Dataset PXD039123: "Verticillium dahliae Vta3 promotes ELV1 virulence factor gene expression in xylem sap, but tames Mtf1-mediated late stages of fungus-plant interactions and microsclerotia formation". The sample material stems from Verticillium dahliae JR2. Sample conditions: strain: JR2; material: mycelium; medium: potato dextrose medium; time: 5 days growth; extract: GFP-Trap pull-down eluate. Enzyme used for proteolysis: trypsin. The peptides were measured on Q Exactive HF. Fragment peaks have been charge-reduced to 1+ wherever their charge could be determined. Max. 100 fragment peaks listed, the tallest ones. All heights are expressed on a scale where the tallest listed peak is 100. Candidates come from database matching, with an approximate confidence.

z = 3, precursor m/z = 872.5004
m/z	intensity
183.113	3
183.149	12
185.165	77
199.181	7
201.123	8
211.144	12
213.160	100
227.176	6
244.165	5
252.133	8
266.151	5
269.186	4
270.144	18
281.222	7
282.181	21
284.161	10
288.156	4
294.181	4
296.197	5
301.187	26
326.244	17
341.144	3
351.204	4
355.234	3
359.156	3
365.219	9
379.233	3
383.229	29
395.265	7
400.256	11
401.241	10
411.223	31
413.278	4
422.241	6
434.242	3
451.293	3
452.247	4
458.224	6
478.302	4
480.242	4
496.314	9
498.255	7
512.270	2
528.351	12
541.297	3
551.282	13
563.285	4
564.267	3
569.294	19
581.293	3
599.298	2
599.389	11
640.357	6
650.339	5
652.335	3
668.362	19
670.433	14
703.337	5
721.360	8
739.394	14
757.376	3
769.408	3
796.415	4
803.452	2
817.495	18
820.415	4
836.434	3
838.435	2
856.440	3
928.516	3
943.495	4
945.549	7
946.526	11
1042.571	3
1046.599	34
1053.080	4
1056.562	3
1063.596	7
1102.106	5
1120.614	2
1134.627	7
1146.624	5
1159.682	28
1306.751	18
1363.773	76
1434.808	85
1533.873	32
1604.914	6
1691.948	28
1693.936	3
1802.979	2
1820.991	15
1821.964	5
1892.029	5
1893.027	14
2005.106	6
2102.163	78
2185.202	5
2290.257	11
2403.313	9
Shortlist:
* VLISTPLAESAVAGFLTQFAAKVGPK - confident
Monoisotopic mass: 2614.4734 Da | Mass error: +2.3 ppm | Bonds covered: 22 of 25 | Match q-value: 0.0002
Ion assignments: int IS-H2O 183.113, int PL-CO 183.149, a2 185.165, int LI-CO 199.181, int IS 201.123, int PL 211.144, b2 213.160, int LI 227.176, y2 244.165, int PLA 282.181, y3-NH3 284.161, y3 301.187, b3 326.244, int AESA 359.156, y4-NH3 383.229, b4-H2O 395.265, y4 400.256, int PLAE 411.223, b4 413.278, b5-H2O 496.314, int PLAES 498.255, y5 528.351, int PLAESA 569.294, y6 599.389, y8 817.495, y9-NH3 928.516, y9 945.549, y19^2 946.526, y21-H2O^2 1042.571, y10 1046.599, y22^2 1102.106, y11 1159.682, y12 1306.751, y13 1363.773, y14 1434.808, y15 1533.873, y16 1604.914, y17 1691.948, y18-H2O 1802.979, y18 1820.991, y19 1892.029, y20 2005.106, y21 2102.163, y22-H2O 2185.202, y23 2290.257, y24 2403.313